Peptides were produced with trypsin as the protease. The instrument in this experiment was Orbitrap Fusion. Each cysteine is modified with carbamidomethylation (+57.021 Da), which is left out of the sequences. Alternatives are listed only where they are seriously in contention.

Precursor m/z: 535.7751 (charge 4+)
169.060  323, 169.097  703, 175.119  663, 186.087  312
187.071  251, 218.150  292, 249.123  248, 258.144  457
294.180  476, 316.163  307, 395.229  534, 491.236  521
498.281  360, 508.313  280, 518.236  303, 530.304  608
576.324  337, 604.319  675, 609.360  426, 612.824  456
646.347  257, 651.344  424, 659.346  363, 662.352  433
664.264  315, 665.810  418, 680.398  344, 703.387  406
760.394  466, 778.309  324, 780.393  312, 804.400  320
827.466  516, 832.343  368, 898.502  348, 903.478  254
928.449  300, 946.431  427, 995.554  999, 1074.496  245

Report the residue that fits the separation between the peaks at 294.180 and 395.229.
The interval measures 101.049 and matches threonine (T), residue mass 101.048.

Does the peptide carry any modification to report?
None.

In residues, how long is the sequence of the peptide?
The peptide is 19 residues long.

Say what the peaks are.
294.180 is y2+ +FK, 395.229 is y3+ +T, 508.313 is y4+ +L, 609.360 is y5+ +T, 680.398 is y6+ +A, 827.466 is y7+ +F, 898.502 is y8+ +A, 995.554 is y9+ +P, 498.281 is y9++, 186.087 is b2+ +AN, 169.060 is b2-NH3+, 316.163 is internal-PAF

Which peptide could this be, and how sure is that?
ANDNYRDPAKPAFATLTFK (confidence 99%)

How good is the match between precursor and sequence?
The theoretical value, m/z 535.7760, yields a relative error of -1.7 ppm.

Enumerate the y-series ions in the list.
y2, y3, y4, y5, y6, y7, y8 and y9.

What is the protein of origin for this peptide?
Peptide/opine/nickel uptake family ABC transporter, periplasmic substrate-binding protein (SPO2814, Q5LPN4, Ruegeria pomeroyi), residues 223 to 241.

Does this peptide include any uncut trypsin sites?
Missed cleavage count: 1; located after R6.